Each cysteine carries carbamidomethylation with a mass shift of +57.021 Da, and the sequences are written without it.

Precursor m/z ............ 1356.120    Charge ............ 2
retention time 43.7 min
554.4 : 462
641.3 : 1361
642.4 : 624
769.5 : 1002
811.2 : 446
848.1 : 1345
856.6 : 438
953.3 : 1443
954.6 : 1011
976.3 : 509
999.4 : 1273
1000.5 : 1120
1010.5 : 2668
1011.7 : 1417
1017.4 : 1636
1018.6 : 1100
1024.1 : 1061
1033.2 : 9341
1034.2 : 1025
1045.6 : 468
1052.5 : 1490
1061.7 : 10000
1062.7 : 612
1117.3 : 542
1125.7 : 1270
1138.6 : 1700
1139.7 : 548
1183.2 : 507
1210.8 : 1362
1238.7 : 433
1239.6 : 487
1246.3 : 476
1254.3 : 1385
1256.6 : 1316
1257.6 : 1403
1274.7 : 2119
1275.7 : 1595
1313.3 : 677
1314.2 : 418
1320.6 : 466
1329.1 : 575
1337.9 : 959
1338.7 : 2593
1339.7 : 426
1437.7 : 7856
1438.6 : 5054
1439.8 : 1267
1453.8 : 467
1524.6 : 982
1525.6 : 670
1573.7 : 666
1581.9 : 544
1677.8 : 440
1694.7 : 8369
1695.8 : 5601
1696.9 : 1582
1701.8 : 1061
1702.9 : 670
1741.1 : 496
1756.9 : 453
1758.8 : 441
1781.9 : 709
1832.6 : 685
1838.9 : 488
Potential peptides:
1. GFSGLQGP(ox)P(ox)GSP(ox)GSP(ox)GEQGPSGASGPAGPR (confidence 75%)
2. none of these (confidence 25%)
Measured neutral mass: 2710.225 Da
Fragment annotation:
m/z 554.4: y6
m/z 641.3: y7
m/z 642.4: y7 isotope
m/z 769.5: y9
m/z 848.1: y19++
m/z 953.3: y11
m/z 976.3: y22++
m/z 999.4: b11-H2O
m/z 1010.5: y12
m/z 1011.7: y12 isotope
m/z 1017.4: b11
m/z 1024.1: y23-H2O++
m/z 1033.2: y23++
m/z 1052.5: y24-H2O++
m/z 1061.7: y24++
m/z 1125.7: y25++
m/z 1138.6: y13
m/z 1139.7: y13 isotope
m/z 1210.8: y27++
m/z 1254.3: y28++
m/z 1256.6: b14-H2O
m/z 1257.6: b14-NH3
m/z 1274.7: b14
m/z 1275.7: b14 isotope
m/z 1437.7: y16
m/z 1438.6: y16 isotope
m/z 1524.6: y17
m/z 1525.6: y17 isotope
m/z 1573.7: b17
m/z 1677.8: y19-NH3
m/z 1694.7: y19
m/z 1695.8: y19 isotope
m/z 1701.8: b18
m/z 1702.9: b18 isotope
m/z 1758.8: b19
m/z 1781.9: y20

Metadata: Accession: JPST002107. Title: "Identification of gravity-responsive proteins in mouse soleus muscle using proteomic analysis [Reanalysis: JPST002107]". The sample was taken from Mus musculus. Sample conditions: strain: C57BL/6J; material: soleus muscle; treatment: hindlimb unloading. Proteolysis: trypsin. Which instrument? LTQ Orbitrap Elite. Expect fragment mass errors of up to 0.5 m/z.